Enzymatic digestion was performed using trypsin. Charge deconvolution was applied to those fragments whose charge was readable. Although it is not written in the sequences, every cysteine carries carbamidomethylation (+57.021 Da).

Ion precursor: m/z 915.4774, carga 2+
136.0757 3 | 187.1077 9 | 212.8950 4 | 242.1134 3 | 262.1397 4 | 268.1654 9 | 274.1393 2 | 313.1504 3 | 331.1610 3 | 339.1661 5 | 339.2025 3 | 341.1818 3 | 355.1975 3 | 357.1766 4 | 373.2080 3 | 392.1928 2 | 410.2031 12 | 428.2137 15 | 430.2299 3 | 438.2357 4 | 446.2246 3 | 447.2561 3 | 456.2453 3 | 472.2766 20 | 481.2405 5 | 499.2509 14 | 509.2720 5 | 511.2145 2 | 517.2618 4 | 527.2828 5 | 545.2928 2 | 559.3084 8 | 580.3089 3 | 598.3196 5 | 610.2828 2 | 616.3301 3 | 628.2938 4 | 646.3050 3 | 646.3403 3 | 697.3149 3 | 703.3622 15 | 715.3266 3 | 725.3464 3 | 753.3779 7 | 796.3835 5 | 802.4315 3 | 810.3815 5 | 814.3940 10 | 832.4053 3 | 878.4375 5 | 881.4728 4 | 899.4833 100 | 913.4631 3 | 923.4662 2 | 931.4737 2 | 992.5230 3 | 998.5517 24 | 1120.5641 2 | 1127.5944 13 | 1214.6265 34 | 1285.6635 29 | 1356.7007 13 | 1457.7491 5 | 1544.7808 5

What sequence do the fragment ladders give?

Precursor: m/z 915.4774; charge: 2+; neutral mass: 1828.940 Da.

y ions in order from the C-terminus, measured from water plus a proton (19.018):
y2 262.1397: +243.1219 = a gap that fits D + K, or R + S (order open)
y4 472.2766: +210.1369 = a gap that fits L/I + P (order open)
y5 559.3084: +87.0318 = S
y6 646.3403: +87.0319 = S
y(n) 802.4315: +156.0912 = a gap that fits R, or G + V (order open)
y(n) 899.4833: +97.0518 = P
y(n) 998.5517: +99.0684 = V
y(n) 1214.6265: +216.0748 = a gap that fits D + T, or E + S (order open)
y(n) 1285.6635: +71.0370 = A
y(n) 1356.7007: +71.0372 = A
y(n) 1457.7491: +101.0484 = T
y(n) 1544.7808: +87.0317 = S
Step from the last y ion to MH+: 285.17 = a gap that fits V + W (order open)

b ladder as read from the N-terminus, with a proton (1.007) as the base:
b2 187.1077: +186.1004 = a gap that fits S + V (order open)
b4 373.2080: +186.1003 = a gap that fits S + V (order open)
b6 545.2928: +172.0848 = a gap that fits A + T (order open)
b7 616.3301: +71.0373 = A
b8 703.3622: +87.0321 = S
b9 832.4053: +129.0431 = E
b10 931.4737: +99.0684 = V
b12 1127.5944: +196.1207 = a gap that fits P + V (order open)

Across the two ladders, b 187.1077 to the complement of y 1544.7808: 99.07 = V
Across the two ladders, b 1127.5944 to the complement of y 802.4315: 99.07 = V
Across the two ladders, b 1127.5944 to the complement of y 646.3403: 57.02 = G

Partial sequence: {186.1004}VSTAASEVPVGSS{210.1369}{243.1219}.

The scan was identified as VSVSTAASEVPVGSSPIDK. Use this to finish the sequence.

VS weighs 186.100, for the gap of 186.1004.
PI weighs 210.137, for the gap of 210.1369.
DK weighs 243.122, for the gap of 243.1219.
The peptide's calculated mass is 1828.942 Da.

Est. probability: 99%
Matched peaks:
187.1077	b2
262.1397	y2
268.1654	b3-H2O
274.1393	int SVS
331.1610	int STAA
341.1818	int PVGS
355.1975	b4-H2O
373.2080	b4
428.2137	int PVGSS
456.2453	b5-H2O
472.2766	y4
527.2828	b6-H2O
545.2928	b6
559.3084	y5
598.3196	b7-H2O
616.3301	b7
646.3403	y6
703.3622	b8
802.4315	y8
814.3940	b9-H2O
832.4053	b9
881.4728	y9-H2O
899.4833	y9
913.4631	b10-H2O
931.4737	b10
998.5517	y10
1127.5944	b12
1214.6265	y12
1285.6635	y13
1356.7007	y14
1457.7491	y15
1544.7808	y16